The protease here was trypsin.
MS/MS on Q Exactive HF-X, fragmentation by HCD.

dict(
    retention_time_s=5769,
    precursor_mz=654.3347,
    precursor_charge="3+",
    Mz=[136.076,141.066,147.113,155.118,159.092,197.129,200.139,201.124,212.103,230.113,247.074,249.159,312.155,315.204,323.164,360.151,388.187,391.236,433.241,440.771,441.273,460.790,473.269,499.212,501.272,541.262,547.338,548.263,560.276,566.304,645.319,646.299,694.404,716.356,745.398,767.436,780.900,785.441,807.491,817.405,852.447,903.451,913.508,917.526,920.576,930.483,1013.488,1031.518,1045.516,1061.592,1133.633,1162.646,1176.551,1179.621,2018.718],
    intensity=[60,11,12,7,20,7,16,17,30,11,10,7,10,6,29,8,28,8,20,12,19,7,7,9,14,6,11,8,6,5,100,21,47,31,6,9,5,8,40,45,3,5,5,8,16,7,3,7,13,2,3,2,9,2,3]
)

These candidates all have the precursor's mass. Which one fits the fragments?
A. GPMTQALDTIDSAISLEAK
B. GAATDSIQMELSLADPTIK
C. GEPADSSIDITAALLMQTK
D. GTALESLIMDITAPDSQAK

(D)
Matching b and y ions: 1 for A, 1 for B, 1 for C and 12 for D.

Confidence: 99%
Peaks accounted for:
mz,ion
141.07,b2-H2O
147.11,y1
200.14,y2-H2O
201.12,y2-NH3
212.10,b3-H2O
230.11,b3
247.07,int. MD
323.16,y6 2+
433.24,y4
499.21,int. PDSQA
541.26,b6-H2O
548.26,y5
645.32,y6
716.36,y7
767.44,b8-H2O
785.44,b8
817.41,y8
930.48,y9
1013.49,b10-H2O
1045.52,y10
1176.55,y11